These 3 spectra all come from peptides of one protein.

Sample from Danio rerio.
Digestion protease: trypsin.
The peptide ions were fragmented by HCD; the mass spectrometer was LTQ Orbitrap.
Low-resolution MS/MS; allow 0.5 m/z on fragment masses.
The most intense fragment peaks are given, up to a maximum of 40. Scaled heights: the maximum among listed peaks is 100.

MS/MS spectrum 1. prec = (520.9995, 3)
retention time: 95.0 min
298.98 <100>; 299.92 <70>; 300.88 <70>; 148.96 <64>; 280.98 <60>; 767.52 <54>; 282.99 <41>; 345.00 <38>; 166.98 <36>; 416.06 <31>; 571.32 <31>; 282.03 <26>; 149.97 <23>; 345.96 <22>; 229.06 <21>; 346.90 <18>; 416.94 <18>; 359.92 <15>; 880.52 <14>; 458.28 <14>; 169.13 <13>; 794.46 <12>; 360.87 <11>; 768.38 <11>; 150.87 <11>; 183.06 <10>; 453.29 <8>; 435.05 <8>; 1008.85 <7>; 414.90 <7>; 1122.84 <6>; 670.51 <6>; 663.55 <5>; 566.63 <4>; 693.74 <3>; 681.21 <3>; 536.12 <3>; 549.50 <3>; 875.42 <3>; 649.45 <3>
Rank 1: IDLPNKLPVLLLGR - 99%
Matched peaks: 229.06 b2; 345.00 y3; 458.28 y4; 571.32 y5; 670.51 y6; 681.21 b6; 693.74 b13^2; 767.52 y7; 768.38 y7 M+1; 794.46 b7; 880.52 y8; 1122.84 y10

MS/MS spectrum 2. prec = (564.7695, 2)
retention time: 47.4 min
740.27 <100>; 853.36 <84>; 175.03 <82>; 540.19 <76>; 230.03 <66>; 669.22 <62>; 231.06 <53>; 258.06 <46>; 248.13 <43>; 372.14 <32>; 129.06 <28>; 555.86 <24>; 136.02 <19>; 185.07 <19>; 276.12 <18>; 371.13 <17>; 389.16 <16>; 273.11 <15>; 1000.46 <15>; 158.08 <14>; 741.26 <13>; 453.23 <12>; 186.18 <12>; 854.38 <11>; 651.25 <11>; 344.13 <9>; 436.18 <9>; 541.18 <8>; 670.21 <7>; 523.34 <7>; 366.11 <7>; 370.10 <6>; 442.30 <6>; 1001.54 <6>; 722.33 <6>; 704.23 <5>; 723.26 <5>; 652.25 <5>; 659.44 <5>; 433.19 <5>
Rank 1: QFLAESYDR - 99%
Matched peaks: 136.02 imm Y; 158.08 y1-NH3; 175.03 y1; 248.13 a2; 258.06 b2-H2O; 273.11 y2-NH3; 276.12 b2; 371.13 b3-H2O; 372.14 b3-NH3; 389.16 b3; 436.18 y3-NH3; 442.30 b4-H2O; 453.23 y3; 540.19 y4; 541.18 y4 M+1; 555.86 parent-H2O^2; 651.25 y5-H2O; 669.22 y5; 670.21 y5 M+1; 722.33 y6-H2O; 740.27 y6; 741.26 y6 M+1; 853.36 y7; 854.38 y7 M+1; 1000.46 y8; 1001.54 y8 M+1

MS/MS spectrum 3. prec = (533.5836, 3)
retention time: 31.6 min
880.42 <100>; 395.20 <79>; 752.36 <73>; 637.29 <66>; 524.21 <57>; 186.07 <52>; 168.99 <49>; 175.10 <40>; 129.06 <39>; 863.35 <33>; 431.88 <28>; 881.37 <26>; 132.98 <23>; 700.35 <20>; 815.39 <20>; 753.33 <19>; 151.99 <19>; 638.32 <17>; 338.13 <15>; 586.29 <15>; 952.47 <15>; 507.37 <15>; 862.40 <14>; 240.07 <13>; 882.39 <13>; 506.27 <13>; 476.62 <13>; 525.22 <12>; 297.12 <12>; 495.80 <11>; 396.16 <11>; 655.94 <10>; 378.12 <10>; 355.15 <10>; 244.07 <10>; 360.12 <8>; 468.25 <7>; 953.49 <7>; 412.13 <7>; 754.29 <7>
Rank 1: GAC(cam)GTSLHDNPNSLR - 99%
Matched peaks: 129.06 b2; 175.10 y1; 476.62 y8^2; 507.37 b10^2; 524.21 y9-H2O^2; 586.29 y5; 655.94 y12^2; 700.35 y6; 815.39 y7; 952.47 y8; 953.49 y8 M+1

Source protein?
Serine protease HTRA1A (htra1a, Q6GMI0).

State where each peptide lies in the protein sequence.
GACGTSLHDNPNSLR (151-165), IDLPNKLPVLLLGR (255-268), QFLAESYDR (361-369).

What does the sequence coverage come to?
Residues covered: 38; residues in the protein: 479; coverage: 8%.